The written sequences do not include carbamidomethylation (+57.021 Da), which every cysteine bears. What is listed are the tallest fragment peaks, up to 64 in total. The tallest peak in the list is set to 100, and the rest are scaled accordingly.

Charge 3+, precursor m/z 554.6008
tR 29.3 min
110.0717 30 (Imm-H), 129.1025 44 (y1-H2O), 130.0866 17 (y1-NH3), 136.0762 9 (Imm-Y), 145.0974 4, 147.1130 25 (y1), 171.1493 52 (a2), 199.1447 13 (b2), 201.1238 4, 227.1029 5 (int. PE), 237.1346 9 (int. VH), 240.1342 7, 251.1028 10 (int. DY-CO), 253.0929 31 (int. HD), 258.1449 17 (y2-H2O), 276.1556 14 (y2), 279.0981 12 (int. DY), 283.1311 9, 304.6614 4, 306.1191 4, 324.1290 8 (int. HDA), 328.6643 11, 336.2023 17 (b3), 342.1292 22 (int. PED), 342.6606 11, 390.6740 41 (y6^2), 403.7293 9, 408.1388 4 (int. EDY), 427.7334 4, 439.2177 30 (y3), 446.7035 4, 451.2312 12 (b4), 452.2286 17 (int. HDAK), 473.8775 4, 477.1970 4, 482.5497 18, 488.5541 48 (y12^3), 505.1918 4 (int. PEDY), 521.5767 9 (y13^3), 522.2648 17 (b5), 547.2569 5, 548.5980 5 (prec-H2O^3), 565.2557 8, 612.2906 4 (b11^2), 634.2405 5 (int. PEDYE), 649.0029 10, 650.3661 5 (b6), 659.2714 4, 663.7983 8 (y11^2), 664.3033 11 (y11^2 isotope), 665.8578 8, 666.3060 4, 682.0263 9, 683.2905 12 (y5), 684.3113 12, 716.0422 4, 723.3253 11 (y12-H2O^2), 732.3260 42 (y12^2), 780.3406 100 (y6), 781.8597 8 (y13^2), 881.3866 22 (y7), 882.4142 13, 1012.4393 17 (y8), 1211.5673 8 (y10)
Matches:
- VVHDAKMTPEDYEK (prob. 0.99)
Calculated monoisotopic mass: 1660.7767 Da | Precursor mass error: +2.3 ppm | Explained intensity: 82% | Cleavages seen: 12 of 13 | Source protein: NmrA-like family domain-containing protein 1 (NMRAL1, Q9HBL8) | Protein positions: 235-248 | Neutral mass: 1660.781 Da | Order not fixed by the main ion series: E10-D11

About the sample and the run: Organism: Homo sapiens. Protein digestion was performed with trypsin. Fragmentation was carried out by HCD.